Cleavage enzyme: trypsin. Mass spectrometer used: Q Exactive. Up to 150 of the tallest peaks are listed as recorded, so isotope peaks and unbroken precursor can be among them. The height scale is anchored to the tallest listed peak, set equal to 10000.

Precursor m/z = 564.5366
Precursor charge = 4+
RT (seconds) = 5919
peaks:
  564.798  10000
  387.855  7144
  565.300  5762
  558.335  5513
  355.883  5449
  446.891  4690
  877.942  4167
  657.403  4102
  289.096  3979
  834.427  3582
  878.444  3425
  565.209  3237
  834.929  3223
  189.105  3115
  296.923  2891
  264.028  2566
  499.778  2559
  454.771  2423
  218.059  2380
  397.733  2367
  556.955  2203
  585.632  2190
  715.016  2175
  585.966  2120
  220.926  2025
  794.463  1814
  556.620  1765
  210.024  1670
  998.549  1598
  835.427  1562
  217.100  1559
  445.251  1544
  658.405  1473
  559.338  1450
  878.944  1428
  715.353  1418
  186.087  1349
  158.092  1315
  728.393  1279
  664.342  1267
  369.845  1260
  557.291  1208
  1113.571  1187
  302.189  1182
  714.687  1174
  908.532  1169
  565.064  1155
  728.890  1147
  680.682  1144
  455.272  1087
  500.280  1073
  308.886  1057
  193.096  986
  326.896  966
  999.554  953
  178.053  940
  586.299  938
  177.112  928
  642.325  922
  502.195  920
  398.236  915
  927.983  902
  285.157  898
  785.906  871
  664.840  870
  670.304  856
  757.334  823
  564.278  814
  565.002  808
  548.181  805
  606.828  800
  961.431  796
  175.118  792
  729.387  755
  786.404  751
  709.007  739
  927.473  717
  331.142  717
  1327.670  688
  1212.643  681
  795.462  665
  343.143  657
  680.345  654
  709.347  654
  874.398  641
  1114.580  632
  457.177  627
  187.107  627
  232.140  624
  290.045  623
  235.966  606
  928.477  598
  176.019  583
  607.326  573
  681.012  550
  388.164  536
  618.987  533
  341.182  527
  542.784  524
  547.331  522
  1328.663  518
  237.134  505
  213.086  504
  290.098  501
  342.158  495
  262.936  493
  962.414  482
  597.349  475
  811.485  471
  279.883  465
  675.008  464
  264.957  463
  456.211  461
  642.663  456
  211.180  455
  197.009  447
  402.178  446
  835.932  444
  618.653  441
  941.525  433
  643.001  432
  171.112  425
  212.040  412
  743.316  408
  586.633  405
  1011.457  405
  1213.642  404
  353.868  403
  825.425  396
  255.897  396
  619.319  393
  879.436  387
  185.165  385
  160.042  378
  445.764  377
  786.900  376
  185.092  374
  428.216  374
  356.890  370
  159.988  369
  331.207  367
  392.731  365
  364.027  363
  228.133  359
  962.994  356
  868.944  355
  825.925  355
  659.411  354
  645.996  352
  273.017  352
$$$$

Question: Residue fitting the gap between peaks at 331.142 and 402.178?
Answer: Gap: 71.036 | Match: alanine (A) | Residue mass: 71.037

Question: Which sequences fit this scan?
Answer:
- ICNAVSPDKDVDGFHVINVGR (99%)

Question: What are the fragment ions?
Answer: 158.092 (y1-NH3+), 171.112 (internal AV), 175.118 (y1+), 185.092 (internal SP), 186.087 (internal NA), 187.107 (internal VS), 189.105 (a2+), 213.086 (internal PD), 217.100 (b2+), 218.059 (internal CN), 228.133 (internal IN), 232.140 (y2+), 237.134 (internal HV), 285.157 (internal NAV), 289.096 (internal CNA), 290.098 (internal CNA isotope), 331.142 (b3+), 331.207 (y3+), 341.182 (internal PDK), 342.158 (internal GFH), 388.164 (internal CNAV), 397.733 (y7++), 398.236 (y7++ isotope), 402.178 (b4+), 428.216 (internal SPDK), 445.251 (y4+), 456.211 (b9-NH3++), 499.778 (y9++), 500.280 (y9++ isotope), 556.620 (y15+++), 556.955 (y15+++ isotope), 557.291 (y15+++ 2nd isotope), 558.335 (y5+), 559.338 (y5+ isotope), 585.632 (y16+++), 585.966 (y16+++ isotope), 586.299 (y16+++ 2nd isotope), 586.633 (y16+++ 3rd isotope), 606.828 (y11++), 607.326 (y11++ isotope), 618.653 (y17+++), 618.987 (y17+++ isotope), 619.319 (y17+++ 2nd isotope), 642.325 (y18+++), 642.663 (y18+++ isotope), 643.001 (y18+++ 2nd isotope), 657.403 (y6+), 658.405 (y6+ isotope), 659.411 (y6+ 2nd isotope), 664.342 (y12++), 664.840 (y12++ isotope), 670.304 (internal PDKDVD), 680.345 (y19+++), 680.682 (y19+++ isotope), 681.012 (y19+++ 2nd isotope), 714.687 (y20+++), 715.016 (y20+++ isotope), 715.353 (y20+++ 2nd isotope), 728.393 (y13++), 728.890 (y13++ isotope), 729.387 (y13++ 2nd isotope), 785.906 (y14++), 786.404 (y14++ isotope), 786.900 (y14++ 2nd isotope), 794.463 (y7+), 795.462 (y7+ isotope), 825.425 (y15-H2O++), 825.925 (y15-H2O++ isotope), 834.427 (y15++), 834.929 (y15++ isotope), 835.427 (y15++ 2nd isotope), 835.932 (y15++ 3rd isotope), 868.944 (y16-H2O++), 877.942 (y16++), 878.444 (y16++ isotope), 878.944 (y16++ 2nd isotope), 927.473 (y17++), 927.983 (y17++ isotope), 928.477 (y17++ 2nd isotope), 941.525 (y8+), 962.994 (y18++), 998.549 (y9+), 999.554 (y9+ isotope), 1113.571 (y10+), 1114.580 (y10+ isotope), 1212.643 (y11+), 1213.642 (y11+ isotope), 1327.670 (y12+), 1328.663 (y12+ isotope)